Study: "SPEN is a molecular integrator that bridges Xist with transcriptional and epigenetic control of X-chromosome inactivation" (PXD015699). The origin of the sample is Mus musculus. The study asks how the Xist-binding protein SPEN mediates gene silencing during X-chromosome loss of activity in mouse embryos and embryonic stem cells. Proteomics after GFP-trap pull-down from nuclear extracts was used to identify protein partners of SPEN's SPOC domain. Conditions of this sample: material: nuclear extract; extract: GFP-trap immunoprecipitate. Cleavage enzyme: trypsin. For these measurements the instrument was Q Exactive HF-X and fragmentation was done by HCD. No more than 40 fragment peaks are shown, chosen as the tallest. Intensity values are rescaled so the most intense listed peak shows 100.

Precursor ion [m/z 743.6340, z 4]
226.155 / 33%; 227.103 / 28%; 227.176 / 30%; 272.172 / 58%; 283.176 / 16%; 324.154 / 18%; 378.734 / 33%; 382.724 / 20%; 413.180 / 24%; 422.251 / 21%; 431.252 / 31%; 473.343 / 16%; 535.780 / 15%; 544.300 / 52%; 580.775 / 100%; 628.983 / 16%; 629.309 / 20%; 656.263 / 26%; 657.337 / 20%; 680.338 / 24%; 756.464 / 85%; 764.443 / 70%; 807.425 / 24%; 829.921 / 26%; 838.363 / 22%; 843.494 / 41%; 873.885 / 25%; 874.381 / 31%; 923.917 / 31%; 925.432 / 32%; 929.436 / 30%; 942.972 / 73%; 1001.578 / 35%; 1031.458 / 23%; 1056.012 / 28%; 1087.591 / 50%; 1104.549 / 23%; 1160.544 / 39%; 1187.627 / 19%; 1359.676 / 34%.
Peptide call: PKGPKQQPPEPEWIGDGEGTSPADKVVK
Estimated probability: 90%
Molecular formula: C132H207N35O43
Calculated mass: 2970.5087 Da
Error: -0.6 ppm
Share of listed intensity explained: 59%
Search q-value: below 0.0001
Protein: ATP-binding cassette sub-family F member 1 (Abcf1, Q6P542)
Residues: 2-29
Taxon: Mus musculus
Neutral mass: 2970.507 Da
Stretches of unproven order: P1-K2, P4-Q7, P9-E10, P11-E12, W13-I14, G15-D16, G17-T20, P22-D24, K25-K28
Fragment annotation:
226.155 / 33% b2; 227.103 / 28% PE internal; 227.176 / 30% unassigned; 272.172 / 58% unassigned; 283.176 / 16% b3; 324.154 / 18% PPE internal; 378.734 / 33% y7 2+; 382.724 / 20% b7 2+; 413.180 / 24% PEW internal; 422.251 / 21% y8 2+; 431.252 / 31% b8 2+; 473.343 / 16% y4; 535.780 / 15% b10-NH3 2+; 544.300 / 52% b10 2+; 580.775 / 100% unassigned; 628.983 / 16% y18 3+; 629.309 / 20% unassigned; 656.263 / 26% unassigned; 657.337 / 20% unassigned; 680.338 / 24% y14 2+; 756.464 / 85% y7; 764.443 / 70% b7; 807.425 / 24% unassigned; 829.921 / 26% y16 2+; 838.363 / 22% unassigned; 843.494 / 41% y8; 873.885 / 25% unassigned; 874.381 / 31% unassigned; 923.917 / 31% unassigned; 925.432 / 32% unassigned; 929.436 / 30% unassigned; 942.972 / 73% y18 2+; 1001.578 / 35% unassigned; 1031.458 / 23% unassigned; 1056.012 / 28% y20 2+; 1087.591 / 50% b10; 1104.549 / 23% y21 2+; 1160.544 / 39% unassigned; 1187.627 / 19% y12; 1359.676 / 34% y14.